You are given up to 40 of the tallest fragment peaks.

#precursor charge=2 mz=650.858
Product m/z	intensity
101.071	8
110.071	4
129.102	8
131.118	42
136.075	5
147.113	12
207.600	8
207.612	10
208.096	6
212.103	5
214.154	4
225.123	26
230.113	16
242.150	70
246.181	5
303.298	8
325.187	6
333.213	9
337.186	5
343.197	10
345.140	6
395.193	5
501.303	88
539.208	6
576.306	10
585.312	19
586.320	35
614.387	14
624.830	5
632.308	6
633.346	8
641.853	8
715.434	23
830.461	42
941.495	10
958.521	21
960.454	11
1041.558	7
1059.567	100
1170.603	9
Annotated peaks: 147.11 [y1 +K], 246.18 [y2 +V], 333.21 [y3 +S], 501.30 [y5 +PA], 614.39 [y6 +L], 715.43 [y7 +T], 830.46 [y8 +D], 958.52 [y9 +Q], 1059.57 [y10 +T], 242.15 [b2 +IQ], 343.20 [b3 +T], 129.10 [y1-18], 941.50 [y9-17], 1041.56 [y10-18], 1170.60 [y11-17], 585.31 [y11-18^2], 225.12 [b2-17], 325.19 [b3-18], 214.15 [a2], 641.85 [parent-18^2], 212.10 [int. QT-18], 230.11 [int. QT], 345.14 [int. TQD], 101.07 [imm. Q]
Rank 1: IQTQDTLPASVK
Chance of being right: 0.99
Chemical formula: C56H97N15O20
Matched intensity: 75%
Bonds covered: 9 of 11
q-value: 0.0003
Neutral mass: 1299.701 Da
Peptide ends: one end was not made by the enzyme

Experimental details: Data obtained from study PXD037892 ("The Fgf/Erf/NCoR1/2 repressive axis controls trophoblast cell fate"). Organism(s): Mus musculus. The proteins had been digested by trypsin. Fragmentation = HCD.